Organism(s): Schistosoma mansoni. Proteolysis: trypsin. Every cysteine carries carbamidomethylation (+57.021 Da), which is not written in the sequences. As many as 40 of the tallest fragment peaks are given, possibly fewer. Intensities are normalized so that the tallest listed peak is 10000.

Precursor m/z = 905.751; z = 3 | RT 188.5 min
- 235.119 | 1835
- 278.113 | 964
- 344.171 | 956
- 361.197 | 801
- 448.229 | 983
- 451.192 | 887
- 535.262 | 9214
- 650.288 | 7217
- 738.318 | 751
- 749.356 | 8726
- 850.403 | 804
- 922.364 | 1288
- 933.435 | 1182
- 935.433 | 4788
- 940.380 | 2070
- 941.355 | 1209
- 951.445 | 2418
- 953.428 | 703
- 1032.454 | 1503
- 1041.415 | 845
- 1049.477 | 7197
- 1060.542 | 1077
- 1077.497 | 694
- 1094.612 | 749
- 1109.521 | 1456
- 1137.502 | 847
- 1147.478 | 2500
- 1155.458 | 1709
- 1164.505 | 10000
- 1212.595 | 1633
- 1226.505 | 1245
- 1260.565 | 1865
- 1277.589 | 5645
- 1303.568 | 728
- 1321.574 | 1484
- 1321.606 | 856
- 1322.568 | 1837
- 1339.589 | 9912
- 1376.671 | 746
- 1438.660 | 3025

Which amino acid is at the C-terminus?
That is arginine (R).

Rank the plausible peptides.
#1 LANTPHTDTWSDVIDNWVDSSWR (prob. 99%)

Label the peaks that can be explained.
mz,ion
361.197,y2
448.229,y3
535.262,y4
650.288,y5
749.356,y6
935.433,y7
1049.477,y8
1164.505,y9
1277.589,y10
850.403,b8
951.445,b9
1339.589,b12
1438.660,b13
344.171,y2-NH3
1032.454,y8-NH3
1147.478,y9-NH3
1260.565,y10-NH3
1321.574,b12-H2O
1322.568,b12-NH3
235.119,int PH
451.192,int PHTD
738.318,int PHTDTW

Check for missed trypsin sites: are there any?
No missed cleavages.

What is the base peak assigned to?
Peak at m/z 1164.505, assigned y9: the last 9 residues (DNWVDSSWR), charge 1+.

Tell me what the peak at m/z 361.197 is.
The peak at m/z 361.197 is assigned to y2, which represents the last 2 residues (WR), charge 1+.

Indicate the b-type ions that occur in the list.
b8, b9, b12 and b13.